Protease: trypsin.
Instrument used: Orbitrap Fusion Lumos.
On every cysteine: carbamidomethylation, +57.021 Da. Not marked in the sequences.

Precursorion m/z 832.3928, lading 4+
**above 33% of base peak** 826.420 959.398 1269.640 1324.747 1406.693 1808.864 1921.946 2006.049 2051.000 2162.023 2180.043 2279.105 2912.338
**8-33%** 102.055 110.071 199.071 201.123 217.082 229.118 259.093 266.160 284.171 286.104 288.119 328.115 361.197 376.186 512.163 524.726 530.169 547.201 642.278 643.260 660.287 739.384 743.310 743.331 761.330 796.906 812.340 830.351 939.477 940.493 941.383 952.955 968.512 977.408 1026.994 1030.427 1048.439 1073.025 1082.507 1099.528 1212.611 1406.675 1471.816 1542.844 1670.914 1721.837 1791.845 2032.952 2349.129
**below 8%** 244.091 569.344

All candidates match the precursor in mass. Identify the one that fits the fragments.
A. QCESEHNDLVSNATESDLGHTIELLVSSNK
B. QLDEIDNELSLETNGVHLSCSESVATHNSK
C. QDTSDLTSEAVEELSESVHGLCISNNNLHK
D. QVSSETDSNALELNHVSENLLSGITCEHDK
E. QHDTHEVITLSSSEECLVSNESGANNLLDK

QDTSDLTSEAVEELSESVHGLCISNNNLHK (C). Ion types: b and y; matched: 0 for A, 0 for B, 20 for C, 1 for D and 0 for E.

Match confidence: 0.99
Peak labels: E immonium at 102.06 | H immonium at 110.07 | DT-H2O internal at 199.07 | LS internal at 201.12 | DT internal at 217.08 | DL internal at 229.12 | b2 at 244.09 | EE internal at 259.09 | y2-H2O at 266.16 | y2 at 284.17 | SEA internal at 288.12 | b3-NH3 at 328.12 | b5-NH3 at 530.17 | b5 at 547.20 | b6-H2O at 642.28 | b6-NH3 at 643.26 | b6 at 660.29 | y6 at 739.38 | b7-H2O at 743.31 | b7 at 761.33 | y14++ at 796.91 | y7 at 826.42 | b8-H2O at 830.35 | y17-NH3++ at 952.96 | b9-H2O at 959.40 | b9 at 977.41 | b10-H2O at 1030.43 | b10 at 1048.44 | y9-NH3 at 1082.51 | y9 at 1099.53 | y10 at 1212.61 | y11 at 1269.64 | y12 at 1406.69 | y15 at 1721.84 | y16-NH3 at 1791.85 | y16 at 1808.86 | y17 at 1921.95 | y18-H2O at 2032.95 | y18 at 2051.00 | y19-H2O at 2162.02 | y19 at 2180.04 | y20 at 2279.11